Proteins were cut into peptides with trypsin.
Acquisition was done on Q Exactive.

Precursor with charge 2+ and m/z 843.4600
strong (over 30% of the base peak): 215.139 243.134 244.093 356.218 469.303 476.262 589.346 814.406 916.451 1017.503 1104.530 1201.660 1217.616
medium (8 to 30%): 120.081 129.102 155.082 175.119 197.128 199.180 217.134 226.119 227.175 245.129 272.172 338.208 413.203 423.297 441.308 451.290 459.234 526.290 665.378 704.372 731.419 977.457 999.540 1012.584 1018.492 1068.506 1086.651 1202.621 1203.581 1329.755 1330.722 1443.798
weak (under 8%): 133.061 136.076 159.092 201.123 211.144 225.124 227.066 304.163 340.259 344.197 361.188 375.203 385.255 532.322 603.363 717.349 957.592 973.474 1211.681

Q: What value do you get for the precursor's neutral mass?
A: That works out to 1684.905 Da: (m/z − 1.00728) × 2.

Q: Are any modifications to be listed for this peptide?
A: No.

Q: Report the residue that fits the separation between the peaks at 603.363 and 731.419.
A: Delta = 128.056; match: glutamine (Q) (residue mass 128.059).

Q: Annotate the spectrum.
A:
ion	m/z
y1	175.12
y2	272.17
y3	385.26
y4	532.32
y5	603.36
y6	731.42
y8	957.59
y10	1201.66
y11	1329.76
y11^2+	665.38
b2	244.09
b2-NH3	227.07
b7-NH3^2+	413.20
immonium F	120.08

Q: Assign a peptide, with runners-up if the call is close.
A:
- DQIKDEIIQAFLPR (prob. 0.90)

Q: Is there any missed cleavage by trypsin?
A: The peptide has 1, after K4.

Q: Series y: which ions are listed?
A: y1, y2, y3, y4, y5, y6, y8, y10 and y11.

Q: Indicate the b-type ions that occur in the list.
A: b2.